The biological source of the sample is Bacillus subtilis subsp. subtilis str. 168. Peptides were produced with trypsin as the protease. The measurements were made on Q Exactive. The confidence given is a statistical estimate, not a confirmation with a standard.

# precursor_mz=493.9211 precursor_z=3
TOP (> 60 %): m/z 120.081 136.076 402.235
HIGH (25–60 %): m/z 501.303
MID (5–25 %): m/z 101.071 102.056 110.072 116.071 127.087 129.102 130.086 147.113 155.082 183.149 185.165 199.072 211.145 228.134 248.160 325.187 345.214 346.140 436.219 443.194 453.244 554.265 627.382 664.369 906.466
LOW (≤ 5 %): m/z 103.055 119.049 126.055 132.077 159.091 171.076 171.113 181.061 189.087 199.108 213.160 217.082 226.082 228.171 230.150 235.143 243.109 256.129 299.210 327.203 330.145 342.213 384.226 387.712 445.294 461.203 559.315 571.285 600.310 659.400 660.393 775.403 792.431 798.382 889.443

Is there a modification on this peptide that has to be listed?
Modifications to report: none.

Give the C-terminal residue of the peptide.
Lysine (K)

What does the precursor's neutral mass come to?
Applying (m/z − 1.00728) × 3 yields 1478.741 Da.

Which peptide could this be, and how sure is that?
ESFPLNQYVGPTK [0.99]

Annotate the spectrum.
* 101.071 = Q immonium
* 102.056 = a1
* 116.071 = y2-NH3²⁺
* 120.081 = F immonium
* 127.087 = int GP-CO
* 129.102 = y1-H2O
* 130.086 = y1-NH3
* 136.076 = Y immonium
* 147.113 = y1
* 155.082 = int GP
* 171.113 = int PT-CO
* 183.149 = int PL-CO
* 189.087 = a2
* 199.072 = b2-H2O
* 199.108 = int PT
* 211.145 = int PL
* 217.082 = b2
* 228.134 = int LN
* 230.150 = y2-H2O
* 243.109 = int NQ
* 248.160 = y2
* 256.129 = int GPT
* 325.187 = int PLN
* 327.203 = y3-H2O
* 345.214 = y3
* 346.140 = b3-H2O
* 384.226 = y4-H2O
* 387.712 = y7-H2O²⁺
* 402.235 = y4
* 443.194 = b4-H2O
* 453.244 = int PLNQ
* 461.203 = b4
* 501.303 = y5
* 664.369 = y6
* 775.403 = y7-NH3
* 792.431 = y7
* 798.382 = b7-H2O
* 889.443 = y8-NH3
* 906.466 = y8